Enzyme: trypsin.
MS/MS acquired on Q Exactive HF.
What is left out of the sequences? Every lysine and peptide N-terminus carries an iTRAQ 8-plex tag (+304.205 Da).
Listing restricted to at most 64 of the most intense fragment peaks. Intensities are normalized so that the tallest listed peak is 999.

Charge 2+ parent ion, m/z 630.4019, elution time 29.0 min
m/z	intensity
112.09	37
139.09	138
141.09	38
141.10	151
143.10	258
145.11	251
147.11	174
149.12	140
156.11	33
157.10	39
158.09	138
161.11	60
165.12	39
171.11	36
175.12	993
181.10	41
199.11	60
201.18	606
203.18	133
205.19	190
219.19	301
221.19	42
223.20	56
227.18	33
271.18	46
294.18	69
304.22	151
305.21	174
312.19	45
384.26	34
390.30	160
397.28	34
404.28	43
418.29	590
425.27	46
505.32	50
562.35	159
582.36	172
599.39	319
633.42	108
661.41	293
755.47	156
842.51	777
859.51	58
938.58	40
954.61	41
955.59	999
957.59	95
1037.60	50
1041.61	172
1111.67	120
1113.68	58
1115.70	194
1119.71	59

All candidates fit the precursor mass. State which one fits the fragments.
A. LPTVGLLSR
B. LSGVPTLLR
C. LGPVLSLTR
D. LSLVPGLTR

Option B: LSGVPTLLR. b and y ions matched: 3 for A, 9 for B, 3 for C and 5 for D.

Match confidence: firm, 99%
Marked peaks: 175.12 = y1; 599.39 = y5; 755.47 = y7; 842.51 = y8; 418.29 = b1; 505.32 = b2; 562.35 = b3; 661.41 = b4; 859.51 = b6; 158.09 = y1-NH3; 271.18 = y2-NH3; 384.26 = y3-NH3; 582.36 = y5-NH3; 390.30 = a1; 633.42 = a4; 157.10 = internal GV; 171.11 = internal PT-CO; 181.10 = internal PT-H2O; 199.11 = internal PT; 227.18 = internal LL; 294.18 = internal PTL-H2O; 312.19 = internal PTL; 425.27 = internal PTLL; 112.09 = Imm-R-NH3; 305.21 = intact tag